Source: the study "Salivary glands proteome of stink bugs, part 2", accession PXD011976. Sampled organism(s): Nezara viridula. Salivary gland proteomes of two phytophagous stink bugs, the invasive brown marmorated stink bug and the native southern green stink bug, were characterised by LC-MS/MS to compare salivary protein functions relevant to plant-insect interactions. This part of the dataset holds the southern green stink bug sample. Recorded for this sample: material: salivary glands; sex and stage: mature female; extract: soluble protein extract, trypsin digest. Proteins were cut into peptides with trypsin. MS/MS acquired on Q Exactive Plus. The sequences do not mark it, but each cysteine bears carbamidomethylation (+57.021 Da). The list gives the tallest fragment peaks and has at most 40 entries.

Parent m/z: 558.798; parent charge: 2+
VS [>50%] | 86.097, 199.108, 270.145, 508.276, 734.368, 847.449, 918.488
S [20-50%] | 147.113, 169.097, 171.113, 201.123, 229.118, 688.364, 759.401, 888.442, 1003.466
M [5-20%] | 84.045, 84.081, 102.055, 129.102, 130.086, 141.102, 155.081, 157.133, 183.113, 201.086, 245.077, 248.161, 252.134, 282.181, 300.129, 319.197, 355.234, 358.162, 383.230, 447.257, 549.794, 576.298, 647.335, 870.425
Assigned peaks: {"147.113": "y(1)", "248.161": "y(2)", "319.197": "y(3)", "447.257": "y(4)", "576.298": "y(5)", "647.335": "y(6)", "734.368": "y(7)", "847.449": "y(8)", "918.488": "y(9)", "508.276": "y(10)++", "199.108": "b(2)", "270.145": "b(3)", "383.230": "b(4)", "129.102": "y(1)-H2O", "130.086": "y(1)-NH3", "252.134": "b(3)-H2O", "171.113": "a(2)", "355.234": "a(4)", "549.794": "precursor-H2O++", "141.102": "internal PA-CO", "169.097": "internal PA", "183.113": "internal IS-H2O", "201.086": "internal AE", "201.123": "internal IS", "282.181": "internal PAI", "84.045": "Imm-E-H2O", "84.081": "Imm-K-NH3", "86.097": "Imm-L/I", "102.055": "Imm-E"}
Interpretation: TPAISAEQATK
Chance of being right: 0.99
Could also be: -
Mods: none | Cleavages seen: 10 of 10 | Order not shown by the fragments: none